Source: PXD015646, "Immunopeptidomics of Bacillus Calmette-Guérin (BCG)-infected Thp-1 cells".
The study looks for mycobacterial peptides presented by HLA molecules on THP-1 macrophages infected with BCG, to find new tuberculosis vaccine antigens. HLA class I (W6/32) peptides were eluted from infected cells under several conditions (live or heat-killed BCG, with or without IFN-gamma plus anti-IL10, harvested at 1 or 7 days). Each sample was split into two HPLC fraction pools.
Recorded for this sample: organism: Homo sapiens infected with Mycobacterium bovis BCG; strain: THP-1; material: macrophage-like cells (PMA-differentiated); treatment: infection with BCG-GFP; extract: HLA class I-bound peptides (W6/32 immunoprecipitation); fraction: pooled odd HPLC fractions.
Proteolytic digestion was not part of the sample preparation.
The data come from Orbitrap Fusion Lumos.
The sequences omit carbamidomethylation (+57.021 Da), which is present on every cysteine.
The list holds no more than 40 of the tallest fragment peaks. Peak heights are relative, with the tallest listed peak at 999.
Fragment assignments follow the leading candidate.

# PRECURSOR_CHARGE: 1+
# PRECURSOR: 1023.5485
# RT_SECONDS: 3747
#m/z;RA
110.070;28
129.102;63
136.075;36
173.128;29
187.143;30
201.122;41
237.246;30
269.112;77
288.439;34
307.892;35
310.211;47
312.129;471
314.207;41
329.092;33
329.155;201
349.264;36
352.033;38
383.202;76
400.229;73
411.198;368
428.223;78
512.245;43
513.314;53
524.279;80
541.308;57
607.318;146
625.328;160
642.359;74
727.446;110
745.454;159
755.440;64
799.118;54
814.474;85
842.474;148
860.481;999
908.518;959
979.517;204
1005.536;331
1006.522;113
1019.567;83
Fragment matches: 136.075: Imm-Y, 173.128: internal LS-CO, 201.122: internal LS, 269.112: y2, 314.207: internal VIT, 329.155: b3, 400.229: a4, 411.198: b4-NH3, 428.223: b4, 513.314: a5, 524.279: b5-NH3, 541.308: b5, 625.328: b6-NH3, 642.359: b6, 727.446: a7, 755.440: b7, 814.474: a8, 842.474: b8, 908.518: y8, 1005.536: p-H2O, 1006.522: p-NH3
Best match: DGRVITLSY (99%)
Modifications: none
Elemental formula: C45H74N12O15
Calculated mass: 1022.5397 Da
Error: +1.5 ppm
Share of listed intensity explained: 55%
Order taken from the database: G2-R3